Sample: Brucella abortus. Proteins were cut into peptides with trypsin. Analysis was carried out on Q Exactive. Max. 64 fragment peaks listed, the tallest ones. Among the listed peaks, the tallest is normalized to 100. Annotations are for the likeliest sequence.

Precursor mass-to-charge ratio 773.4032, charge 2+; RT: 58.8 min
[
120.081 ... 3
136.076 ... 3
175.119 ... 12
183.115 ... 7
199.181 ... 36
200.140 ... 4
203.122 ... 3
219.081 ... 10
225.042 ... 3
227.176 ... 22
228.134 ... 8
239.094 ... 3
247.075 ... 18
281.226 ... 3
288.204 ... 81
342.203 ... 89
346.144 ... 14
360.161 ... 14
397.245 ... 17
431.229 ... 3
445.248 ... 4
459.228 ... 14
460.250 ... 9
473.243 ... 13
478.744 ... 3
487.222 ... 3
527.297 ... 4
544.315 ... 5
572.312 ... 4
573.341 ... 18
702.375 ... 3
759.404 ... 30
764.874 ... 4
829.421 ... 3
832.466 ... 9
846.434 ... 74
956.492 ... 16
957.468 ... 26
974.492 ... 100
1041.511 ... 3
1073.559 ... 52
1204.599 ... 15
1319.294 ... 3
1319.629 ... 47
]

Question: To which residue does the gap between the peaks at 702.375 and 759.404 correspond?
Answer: A difference of 57.029 is observed; it matches glycine (G), residue mass 57.021.

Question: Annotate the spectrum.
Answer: y1 = 175.12; a2 = 199.18; internal VQ-CO = 200.14; internal DM-CO = 219.08; b2 = 227.18; internal VQ = 228.13; internal DM = 247.08; y2 = 288.20; b3 = 342.20; internal DMV = 346.14; internal LDM = 360.16; a4 = 445.25; internal LDMV = 459.23; y4 = 460.25; b4 = 473.24; y9-H2O²⁺ = 478.74; a5 = 544.32; b5 = 572.31; y5 = 573.34; y6 = 702.38; y7 = 759.40; y8 = 846.43; y9-NH3 = 957.47; y9 = 974.49; y10 = 1073.56; y11 = 1204.60; y12 = 1319.63

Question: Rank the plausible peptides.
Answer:
- LLDMVQSGELGDIR (confidence 99%)

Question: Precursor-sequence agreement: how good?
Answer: Compared with the calculated m/z (773.4007), the error amounts to +3.2 ppm.